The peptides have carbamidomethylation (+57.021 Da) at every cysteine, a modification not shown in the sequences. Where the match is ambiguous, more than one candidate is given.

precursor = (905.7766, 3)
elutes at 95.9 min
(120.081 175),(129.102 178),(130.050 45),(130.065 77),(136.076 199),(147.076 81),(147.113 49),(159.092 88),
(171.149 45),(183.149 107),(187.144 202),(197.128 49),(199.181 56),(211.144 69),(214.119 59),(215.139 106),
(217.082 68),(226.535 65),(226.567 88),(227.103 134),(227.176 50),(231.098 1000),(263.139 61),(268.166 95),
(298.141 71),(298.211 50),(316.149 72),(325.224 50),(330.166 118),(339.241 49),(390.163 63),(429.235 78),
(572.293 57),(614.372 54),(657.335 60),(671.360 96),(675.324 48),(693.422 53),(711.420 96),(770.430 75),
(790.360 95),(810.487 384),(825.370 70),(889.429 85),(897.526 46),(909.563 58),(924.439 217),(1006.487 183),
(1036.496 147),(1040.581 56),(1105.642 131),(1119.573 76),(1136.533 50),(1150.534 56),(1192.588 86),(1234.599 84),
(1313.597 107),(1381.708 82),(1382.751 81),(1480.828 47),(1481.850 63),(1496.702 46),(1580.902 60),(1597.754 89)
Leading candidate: WLEQHMVPEYPLGVFVDKVGDEQ - highly likely
Modifications: none; Elemental formula: C125H183N29O37S; Precursor mass error: +1.1 ppm; Cleavages seen: 10 of 22; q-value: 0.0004; Taxon: Fervidobacterium pennivorans; Measured neutral mass: 2714.308 Da
Fragment matches:
924.439 → b7
136.076 → immonium Y
120.081 → immonium F
1036.496 → y9
1313.597 → b10
268.166 → int PLG
790.360 → y7
159.092 → immonium W
1192.588 → y11
889.429 → y8
147.076 → y1
825.370 → b6
390.163 → int PEY
1150.534 → b9
675.324 → y6
130.050 → y1-NH3

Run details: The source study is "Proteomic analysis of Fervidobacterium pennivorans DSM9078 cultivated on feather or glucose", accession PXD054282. The biological material was derived from Fervidobacterium pennivorans DSM 9078. Conditions of this sample: strain: DSM 9078; genome: CP003260. The proteins underwent trypsin digestion. MS used: Orbitrap Exploris 480.